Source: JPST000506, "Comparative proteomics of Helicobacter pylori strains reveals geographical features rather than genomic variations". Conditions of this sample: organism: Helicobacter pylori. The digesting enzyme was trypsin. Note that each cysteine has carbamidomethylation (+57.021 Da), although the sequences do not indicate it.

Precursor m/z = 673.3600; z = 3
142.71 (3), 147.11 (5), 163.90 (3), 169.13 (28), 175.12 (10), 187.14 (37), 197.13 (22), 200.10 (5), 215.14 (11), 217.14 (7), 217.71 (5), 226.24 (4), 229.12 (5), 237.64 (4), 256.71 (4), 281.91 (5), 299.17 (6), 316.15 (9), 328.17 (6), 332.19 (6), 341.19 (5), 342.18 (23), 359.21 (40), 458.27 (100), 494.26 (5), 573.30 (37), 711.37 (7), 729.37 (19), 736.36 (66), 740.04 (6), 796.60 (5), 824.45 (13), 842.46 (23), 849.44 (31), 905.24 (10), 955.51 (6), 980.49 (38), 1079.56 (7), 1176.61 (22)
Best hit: TIAQSVEIPVMLYDVPSR
Reliability: confident
Theoretical neutral mass: 2017.0554 Da
Cleavages seen: 11 of 17
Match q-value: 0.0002
Source protein: 4-hydroxy-tetrahydrodipicolinate synthase (dapA, O25657)
Residues: 128-145
Peak labels: y1+ at 175.12, a2+ at 187.14, b2-H2O+ at 197.13, internal-AQ at 200.10, b2+ at 215.14, internal-VE at 229.12, internal-SVE at 316.15, internal-PVM at 328.17, y3-H2O+ at 341.19, y3-NH3+ at 342.18, y3+ at 359.21, y4+ at 458.27, y5+ at 573.30, b7-H2O+ at 711.37, b7+ at 729.37, y6+ at 736.36, b8-H2O+ at 824.45, b8+ at 842.46, y7+ at 849.44, y8+ at 980.49, y9+ at 1079.56, y10+ at 1176.61